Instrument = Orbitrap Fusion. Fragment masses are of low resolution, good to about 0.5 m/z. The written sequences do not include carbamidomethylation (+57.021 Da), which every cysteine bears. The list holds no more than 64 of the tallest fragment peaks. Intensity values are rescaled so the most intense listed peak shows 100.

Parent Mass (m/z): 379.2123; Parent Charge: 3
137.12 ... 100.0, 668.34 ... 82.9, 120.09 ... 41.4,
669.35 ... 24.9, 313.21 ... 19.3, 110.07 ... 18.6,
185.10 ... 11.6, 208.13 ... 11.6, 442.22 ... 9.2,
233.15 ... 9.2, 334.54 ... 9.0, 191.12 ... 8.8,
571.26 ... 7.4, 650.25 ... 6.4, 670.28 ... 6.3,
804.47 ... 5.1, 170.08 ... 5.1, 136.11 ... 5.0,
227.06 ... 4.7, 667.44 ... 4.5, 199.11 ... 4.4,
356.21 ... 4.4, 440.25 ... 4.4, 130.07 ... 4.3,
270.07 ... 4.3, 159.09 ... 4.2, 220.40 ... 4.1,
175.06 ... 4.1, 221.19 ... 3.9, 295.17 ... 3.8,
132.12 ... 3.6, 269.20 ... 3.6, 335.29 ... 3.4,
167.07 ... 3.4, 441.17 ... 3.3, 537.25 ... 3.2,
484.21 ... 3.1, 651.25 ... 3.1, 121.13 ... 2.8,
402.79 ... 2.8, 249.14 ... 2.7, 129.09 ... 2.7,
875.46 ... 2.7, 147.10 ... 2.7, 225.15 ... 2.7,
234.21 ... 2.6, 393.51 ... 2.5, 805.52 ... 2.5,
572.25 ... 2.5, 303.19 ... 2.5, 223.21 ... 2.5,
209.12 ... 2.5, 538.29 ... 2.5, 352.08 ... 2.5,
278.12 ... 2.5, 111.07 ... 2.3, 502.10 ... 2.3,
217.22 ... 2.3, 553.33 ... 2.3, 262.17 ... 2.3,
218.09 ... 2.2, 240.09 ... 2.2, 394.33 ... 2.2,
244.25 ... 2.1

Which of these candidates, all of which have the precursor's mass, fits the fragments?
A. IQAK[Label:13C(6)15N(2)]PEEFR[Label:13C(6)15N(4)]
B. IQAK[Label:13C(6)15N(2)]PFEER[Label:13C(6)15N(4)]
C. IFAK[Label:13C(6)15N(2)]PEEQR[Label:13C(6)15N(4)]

Option C.

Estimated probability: 99%
Identified fragments:
ion	m/z
y1	185.10
y2	313.21
y3	442.22
y4	571.26
y5	668.34
y5²⁺	334.54
y6	804.47
y6²⁺	402.79
y7	875.46
y2-H2O	295.17
a2	233.15
imm. F	120.09
y4 M+1	572.25
y5 M+1	669.35
y6 M+1	805.52